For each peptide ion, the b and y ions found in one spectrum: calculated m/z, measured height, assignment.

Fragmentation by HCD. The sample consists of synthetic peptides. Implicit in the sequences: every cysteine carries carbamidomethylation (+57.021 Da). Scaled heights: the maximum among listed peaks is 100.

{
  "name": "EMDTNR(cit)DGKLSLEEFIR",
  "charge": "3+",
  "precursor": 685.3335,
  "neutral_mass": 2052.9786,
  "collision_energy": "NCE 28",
  "mz_values": [175.12, 261.09, 288.20, 403.72, 435.27, 564.31, 567.83, 596.34, 653.85, 693.36, 732.40, 789.42, 806.44, 839.94, 893.47, 897.46, 1006.56, 1191.67, 1306.70],
  "intensity_values": [21, 11, 3, 4, 24, 42, 11, 30, 53, 90, 17, 32, 54, 20, 100, 82, 44, 4, 10],
  "assignment": ["y1", "b2", "y2", "y6 2+", "y3", "y4", "y9 2+", "y10 2+", "y11 2+", "y5", "y12 2+", "y13 2+", "y6", "y14 2+", "y7", "y15 2+", "y8", "y10", "y11"]
}

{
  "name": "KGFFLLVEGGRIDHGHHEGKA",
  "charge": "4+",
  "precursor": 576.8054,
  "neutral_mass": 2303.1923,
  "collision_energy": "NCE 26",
  "mz_values": [436.71, 457.56, 571.29, 593.34, 677.35, 685.84, 696.36, 706.43, 716.90, 726.04, 750.36, 799.89],
  "intensity_values": [100, 50, 25, 50, 50, 25, 25, 50, 100, 100, 75, 50],
  "assignment": ["y8 2+", "y13 3+", "y16 3+", "b5", "b18 3+", "y13 2+", "b19 3+", "b6", "b13 2+", "y20 3+", "y14 2+", "y15 2+"]
}

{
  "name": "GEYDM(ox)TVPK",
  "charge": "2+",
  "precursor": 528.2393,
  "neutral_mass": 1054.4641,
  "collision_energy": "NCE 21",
  "mz_values": [147.11, 187.07, 244.17, 343.23, 350.13, 435.21, 444.28, 465.16, 499.73, 591.32, 612.20, 706.34, 713.24, 812.31, 869.41, 909.37],
  "intensity_values": [6, 44, 100, 5, 7, 78, 5, 3, 2, 8, 2, 34, 4, 29, 79, 2],
  "assignment": ["y1", "b2", "y2", "y3", "b3", "y7 2+", "y4", "b4", "y8 2+", "y5", "b5", "y6", "b6", "b7", "y7", "b8"]
}

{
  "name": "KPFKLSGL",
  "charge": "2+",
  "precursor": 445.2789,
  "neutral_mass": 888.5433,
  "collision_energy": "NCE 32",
  "mz_values": [132.10, 189.12, 226.15, 351.22, 373.22, 379.73, 381.23, 389.24, 501.32, 517.33, 614.40, 664.40, 701.43, 758.46, 761.46],
  "intensity_values": [18, 15, 8, 2, 40, 3, 45, 12, 1, 32, 6, 38, 3, 5, 100],
  "assignment": ["y1", "y2", "b2", "b6 2+", "b3", "b7 2+", "y7 2+", "y4", "b4", "y5", "b5", "y6", "b6", "b7", "y7"]
}

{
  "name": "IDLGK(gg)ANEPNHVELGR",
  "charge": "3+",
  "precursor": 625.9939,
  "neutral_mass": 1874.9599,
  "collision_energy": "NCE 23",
  "mz_values": [175.12, 229.12, 232.14, 342.20, 345.22, 355.70, 399.22, 461.25, 474.27, 525.77, 573.34, 582.79, 583.79, 618.31, 641.36, 652.32, 701.86, 710.39, 712.40, 739.38, 766.38, 767.89, 824.44, 826.44, 881.95, 921.49, 955.48, 1164.58],
  "intensity_values": [1, 30, 2, 11, 3, 4, 3, 26, 8, 5, 8, 20, 2, 71, 16, 4, 4, 3, 5, 25, 1, 100, 63, 3, 48, 8, 5, 2],
  "assignment": ["y1", "b2", "y2", "b3", "y3", "y6 2+", "b4", "y8 2+", "y4", "y9 2+", "y5", "y10 2+", "b10 2+", "y11 2+", "b5", "b11 2+", "b12 2+", "y6", "b6", "y12 2+", "b13 2+", "y13 2+", "y7", "b7", "y15 2+", "y8", "b8", "y10"]
}

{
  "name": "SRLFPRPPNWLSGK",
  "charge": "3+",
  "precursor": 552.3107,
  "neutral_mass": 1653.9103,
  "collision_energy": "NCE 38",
  "mz_values": [147.11, 204.13, 244.14, 291.17, 357.22, 379.23, 404.25, 427.75, 449.74, 504.29, 533.30, 576.32, 590.33, 626.34, 649.85, 682.88, 706.40, 726.40, 754.91, 757.45, 801.43, 898.48, 1065.60, 1151.63],
  "intensity_values": [51, 53, 16, 46, 7, 19, 6, 4, 4, 26, 100, 9, 4, 73, 4, 33, 4, 30, 30, 6, 7, 11, 1, 3],
  "assignment": ["y1", "y2", "b2", "y3", "b3", "b6 2+", "y4", "b7 2+", "y8 2+", "b4", "b9 2+", "y10 2+", "y5", "b10 2+", "y11 2+", "b11 2+", "y12 2+", "b12 2+", "b13 2+", "b6", "y7", "y8", "b9", "y10"]
}

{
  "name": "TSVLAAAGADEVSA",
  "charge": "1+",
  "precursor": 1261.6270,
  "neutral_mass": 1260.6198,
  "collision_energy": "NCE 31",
  "mz_values": [189.09, 288.16, 401.24, 472.28, 543.31, 671.37, 719.32, 790.36, 861.39, 986.48],
  "intensity_values": [9, 85, 67, 100, 67, 52, 13, 23, 17, 9],
  "assignment": ["b2", "b3", "b4", "b5", "b6", "b8", "y8", "y9", "y10", "b11"]
}

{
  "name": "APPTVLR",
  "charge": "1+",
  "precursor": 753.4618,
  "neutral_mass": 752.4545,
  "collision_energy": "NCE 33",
  "mz_values": [169.10, 175.12, 266.15, 288.20, 367.20, 466.27, 579.35, 585.37],
  "intensity_values": [32, 100, 10, 16, 19, 30, 23, 15],
  "assignment": ["b2", "y1", "b3", "y2", "b4", "b5", "b6", "y5"]
}

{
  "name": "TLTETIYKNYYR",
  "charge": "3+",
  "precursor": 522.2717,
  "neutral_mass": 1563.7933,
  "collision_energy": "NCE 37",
  "mz_values": [175.12, 215.14, 338.18, 372.20, 445.23, 453.73, 501.25, 510.27, 560.79, 615.29, 625.31, 675.84, 732.38, 743.38, 906.45, 1019.53, 1120.58, 1249.62],
  "intensity_values": [17, 26, 9, 6, 4, 12, 14, 7, 16, 53, 6, 14, 2, 52, 100, 25, 33, 4],
  "assignment": ["y1", "b2", "y2", "y5 2+", "b4", "y6 2+", "y3", "y7 2+", "y8 2+", "y4", "y9 2+", "y10 2+", "y11 2+", "y5", "y6", "y7", "y8", "y9"]
}

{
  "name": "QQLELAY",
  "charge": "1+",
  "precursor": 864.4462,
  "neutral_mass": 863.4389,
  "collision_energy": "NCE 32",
  "mz_values": [182.08, 253.12, 257.12, 366.20, 370.21, 499.25, 612.34, 683.37],
  "intensity_values": [14, 12, 100, 5, 54, 45, 12, 11],
  "assignment": ["y1", "y2", "b2", "y3", "b3", "b4", "b5", "b6"]
}

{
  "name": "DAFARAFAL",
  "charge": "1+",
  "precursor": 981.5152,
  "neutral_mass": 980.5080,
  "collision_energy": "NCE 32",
  "mz_values": [334.14, 405.18, 561.28, 577.35, 632.32, 648.38, 779.38, 850.42, 866.49],
  "intensity_values": [20, 11, 25, 3, 6, 3, 4, 11, 100],
  "assignment": ["b3", "b4", "b5", "y5", "b6", "y6", "b7", "b8", "y8"]
}

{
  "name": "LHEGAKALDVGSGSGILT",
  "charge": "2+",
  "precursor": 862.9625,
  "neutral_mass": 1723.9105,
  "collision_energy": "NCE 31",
  "mz_values": [120.07, 233.15, 251.15, 380.19, 437.21, 468.25, 508.25, 517.79, 546.30, 547.31, 589.81, 618.32, 636.35, 661.84, 690.35, 691.36, 707.38, 737.89, 746.89, 790.43, 803.43, 806.42, 820.47, 935.49, 1034.56, 1091.58, 1178.62, 1235.64, 1322.67, 1345.73, 1379.69, 1474.77, 1492.78],
  "intensity_values": [2, 24, 52, 23, 2, 2, 13, 3, 4, 2, 7, 11, 7, 18, 100, 4, 9, 10, 46, 3, 18, 3, 14, 18, 19, 8, 7, 5, 5, 3, 18, 6, 10],
  "assignment": ["y1", "y2", "b2", "b3", "b4", "b9 2+", "b5", "b10 2+", "b11 2+", "y6", "b12 2+", "b13 2+", "b6", "b14 2+", "b15 2+", "y8", "b7", "y16 2+", "b16 2+", "y9", "b17 2+", "y17 2+", "b8", "b9", "b10", "b11", "b12", "b13", "b14", "y15", "b15", "y16", "b16"]
}

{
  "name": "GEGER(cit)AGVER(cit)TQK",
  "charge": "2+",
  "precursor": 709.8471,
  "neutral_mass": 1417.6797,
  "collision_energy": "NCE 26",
  "mz_values": [147.11, 187.07, 244.09, 275.17, 373.14, 376.22, 522.24, 523.78, 530.22, 533.30, 588.30, 601.26, 616.82, 662.35, 757.35, 761.42, 818.44, 886.39, 889.47, 1043.48, 1046.56, 1144.52, 1272.58],
  "intensity_values": [10, 26, 8, 7, 28, 27, 2, 12, 12, 15, 3, 11, 15, 44, 5, 12, 100, 2, 85, 2, 14, 1, 2],
  "assignment": ["y1", "b2", "b3", "y2", "b4", "y3", "b10 2+", "y9 2+", "b5", "y4", "y10 2+", "b6", "y11 2+", "y5", "b8", "y6", "y7", "b9", "y8", "b10", "y9", "b11", "b12"]
}